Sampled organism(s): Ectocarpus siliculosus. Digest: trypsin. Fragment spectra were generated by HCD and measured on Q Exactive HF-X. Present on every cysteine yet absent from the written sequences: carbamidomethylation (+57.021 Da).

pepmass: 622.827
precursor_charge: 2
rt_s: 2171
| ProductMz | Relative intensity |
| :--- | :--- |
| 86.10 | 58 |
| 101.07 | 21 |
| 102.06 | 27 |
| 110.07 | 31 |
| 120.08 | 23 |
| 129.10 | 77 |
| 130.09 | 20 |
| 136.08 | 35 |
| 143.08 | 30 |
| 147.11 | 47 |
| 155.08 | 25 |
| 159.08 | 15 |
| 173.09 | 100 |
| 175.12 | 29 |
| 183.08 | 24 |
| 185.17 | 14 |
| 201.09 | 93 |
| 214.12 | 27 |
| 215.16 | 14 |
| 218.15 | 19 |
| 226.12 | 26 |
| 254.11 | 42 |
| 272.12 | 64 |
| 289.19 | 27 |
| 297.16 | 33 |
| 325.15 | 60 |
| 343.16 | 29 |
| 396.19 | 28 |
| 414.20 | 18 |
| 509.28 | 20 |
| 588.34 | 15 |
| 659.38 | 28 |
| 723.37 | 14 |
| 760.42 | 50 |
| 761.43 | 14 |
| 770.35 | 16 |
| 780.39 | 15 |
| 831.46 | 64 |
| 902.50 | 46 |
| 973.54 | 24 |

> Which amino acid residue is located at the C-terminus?
Lysine [K].

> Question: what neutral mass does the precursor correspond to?
1243.639 Da. Working: subtract the proton mass 1.00728 from the m/z, then multiply by 2.

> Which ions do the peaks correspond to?
147.11 (y1), 218.15 (y2), 289.19 (y3), 588.34 (y6), 659.38 (y7), 760.42 (y8), 831.46 (y9), 902.50 (y10), 973.54 (y11), 201.09 (b2), 272.12 (b3), 343.16 (b4), 414.20 (b5), 129.10 (y1-H2O), 130.09 (y1-NH3), 183.08 (b2-H2O), 254.11 (b3-H2O), 325.15 (b4-H2O), 396.19 (b5-H2O), 102.06 (a1), 173.09 (a2), 143.08 (AA internal), 214.12 (AAA internal)

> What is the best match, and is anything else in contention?
EAAAAATAEAVAAK [very high]

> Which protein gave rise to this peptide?
PCI domain-containing protein (Esi_0047_0017, D7G271), residues 123 to 136.